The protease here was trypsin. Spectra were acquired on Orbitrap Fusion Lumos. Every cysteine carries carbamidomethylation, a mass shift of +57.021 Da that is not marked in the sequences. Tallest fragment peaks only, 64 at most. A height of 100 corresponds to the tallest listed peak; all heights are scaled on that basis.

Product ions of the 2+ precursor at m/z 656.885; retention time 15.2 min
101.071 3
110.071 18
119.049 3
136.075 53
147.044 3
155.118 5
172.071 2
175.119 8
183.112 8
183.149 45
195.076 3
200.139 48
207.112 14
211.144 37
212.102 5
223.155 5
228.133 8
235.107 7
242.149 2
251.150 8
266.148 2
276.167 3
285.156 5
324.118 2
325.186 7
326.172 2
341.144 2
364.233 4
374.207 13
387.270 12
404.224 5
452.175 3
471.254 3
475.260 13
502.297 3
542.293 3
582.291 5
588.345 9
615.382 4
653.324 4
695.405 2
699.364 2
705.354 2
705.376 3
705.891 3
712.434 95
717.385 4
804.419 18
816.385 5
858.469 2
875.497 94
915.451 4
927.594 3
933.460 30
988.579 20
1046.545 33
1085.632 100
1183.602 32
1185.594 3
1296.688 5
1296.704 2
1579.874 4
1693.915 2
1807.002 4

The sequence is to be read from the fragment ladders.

Precursor m/z = 656.885, charge = 2+, neutral mass = 1311.755 Da.

y-ion ladder, read starting at the C-terminus, from H2O plus a proton (19.018):
y1 175.119: +156.101 = R
y3 387.270: +212.151 = maybe L/I + V; order not shown
y4 502.297: +115.027 = D
y5 615.382: +113.085 = L/I
y6 712.434: +97.052 = P
y7 875.497: +163.063 = Y
y8 988.579: +113.082 = L/I
y9 1085.632: +97.053 = P
How far from the last y ion to MH+? 227.13 = maybe A + R, or L/I + N, or Q + V; order not shown

b-ion series, N-terminus onward, starting at 1.007 (a proton):
b2 228.133: +227.126 = maybe A + R, or L/I + N, or Q + V; order not shown
b3 325.186: +97.053 = P

The steps fix [227.126 Da]PLYPLD[212.151 Da]R, where a mass stands for residues that they leave open. Read L as L or I.

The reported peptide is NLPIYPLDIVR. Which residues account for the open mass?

227.126 = NL (calculated 227.127)
212.151 = IV (calculated 212.152)
The peptide's calculated mass is 1311.755 Da.

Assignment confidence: near certain
Marked peaks:
136.075 immonium Y
175.119 y1
183.149 int(LP-CO)
200.139 a2
211.144 int(LP)
228.133 b2
325.186 b3
326.172 int(PLD)
374.207 int(PIY)
387.270 y3
502.297 y4
615.382 y5
695.405 y6-NH3
699.364 int(PIYPLD)
712.434 y6
858.469 y7-NH3
875.497 y7
988.579 y8
1085.632 y9